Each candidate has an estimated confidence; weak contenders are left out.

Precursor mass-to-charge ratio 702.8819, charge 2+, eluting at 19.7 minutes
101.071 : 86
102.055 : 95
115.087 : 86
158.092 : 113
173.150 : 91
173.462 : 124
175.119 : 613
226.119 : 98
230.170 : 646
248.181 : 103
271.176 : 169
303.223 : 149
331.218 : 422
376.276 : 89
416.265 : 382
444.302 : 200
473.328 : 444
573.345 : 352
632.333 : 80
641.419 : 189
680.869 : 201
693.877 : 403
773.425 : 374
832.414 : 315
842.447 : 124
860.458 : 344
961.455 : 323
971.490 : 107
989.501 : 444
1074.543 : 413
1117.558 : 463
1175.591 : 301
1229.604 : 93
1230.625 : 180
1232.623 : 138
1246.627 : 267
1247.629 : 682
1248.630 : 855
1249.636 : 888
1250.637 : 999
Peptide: [+229.1629]-TLEEASEQIR
Match confidence: firm, 99%
Alternative assignments: none in contention
Modified residues: a TMT 6/10/11-plex tag on the N-terminus | Calculated mass: 1403.7459 Da | Explained intensity: 53% | Bonds covered: 8 of 9 | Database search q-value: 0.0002 | Source protein: Tektin-1 (TEKT1, Q969V4) | Residues: 153-162 | Taxon: Homo sapiens | Precursor neutral mass: 1403.749 Da
Peak assignments: 101.07 = imm. Q, 102.06 = imm. E, 158.09 = y1-NH3, 175.12 = y1, 230.17 = cleaved tag, 271.18 = y2-NH3, 303.22 = a1, 331.22 = b1, 416.27 = y3, 444.30 = b2, 573.35 = b3, 632.33 = y5, 693.88 = parent-H2O^2+, 773.43 = b5, 832.41 = y7, 842.45 = b6-H2O, 860.46 = b6, 961.46 = y8, 971.49 = b7-H2O, 989.50 = b7, 1074.54 = y9, 1117.56 = b8

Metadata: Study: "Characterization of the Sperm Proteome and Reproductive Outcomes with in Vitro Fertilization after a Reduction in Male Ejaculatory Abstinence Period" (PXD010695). Sample organism: Homo sapiens. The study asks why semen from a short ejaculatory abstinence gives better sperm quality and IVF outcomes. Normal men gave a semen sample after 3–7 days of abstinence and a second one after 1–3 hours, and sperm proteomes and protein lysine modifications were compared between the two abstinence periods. The sample: material: sperm from semen; clinical group: normal. The peptides come from proteins digested with trypsin. Which instrument and fragmentation? Orbitrap Fusion and HCD.